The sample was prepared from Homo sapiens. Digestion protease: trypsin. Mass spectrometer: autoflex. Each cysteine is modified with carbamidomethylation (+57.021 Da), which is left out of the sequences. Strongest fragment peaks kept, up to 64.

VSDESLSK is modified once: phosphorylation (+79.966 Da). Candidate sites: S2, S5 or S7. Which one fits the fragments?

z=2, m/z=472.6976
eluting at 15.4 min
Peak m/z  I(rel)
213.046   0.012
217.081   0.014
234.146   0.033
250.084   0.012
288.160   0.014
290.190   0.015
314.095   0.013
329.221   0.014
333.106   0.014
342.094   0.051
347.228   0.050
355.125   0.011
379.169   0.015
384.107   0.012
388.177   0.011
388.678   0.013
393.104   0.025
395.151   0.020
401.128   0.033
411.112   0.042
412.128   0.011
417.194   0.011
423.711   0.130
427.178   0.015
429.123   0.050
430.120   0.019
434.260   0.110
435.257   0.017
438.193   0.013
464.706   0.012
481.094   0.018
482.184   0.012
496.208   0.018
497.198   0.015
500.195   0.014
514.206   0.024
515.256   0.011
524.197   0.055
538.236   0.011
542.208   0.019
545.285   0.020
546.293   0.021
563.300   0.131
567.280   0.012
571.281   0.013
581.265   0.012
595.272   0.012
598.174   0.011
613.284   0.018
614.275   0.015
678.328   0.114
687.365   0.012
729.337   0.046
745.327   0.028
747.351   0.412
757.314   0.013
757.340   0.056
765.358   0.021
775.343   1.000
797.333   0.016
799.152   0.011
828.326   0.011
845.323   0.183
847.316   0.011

Ion(s) y4 at 434.260, y5 at 563.300 and y6 at 678.328: match for S2, no match for S5. The fragment evidence, y4 at 434.260, y5 at 563.300 and y6 at 678.328, agrees with S2 but not with S7. Site: S2. Peptide: VS[+79.9663]DESLSK.

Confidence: 99%
Peak annotations:
- y7-H3PO4, 747.351
- y7, 845.323
- y5, 563.300
- parent-H3PO4^2, 423.711
- y6, 678.328
- y4, 434.260
- y3, 347.228
- y2, 234.146
- y5-H2O, 545.285
- b6-H3PO4, 613.284
- y3-H2O, 329.221
- b5-H3PO4, 500.195
- b5, 598.174
- internal ESLS, 417.194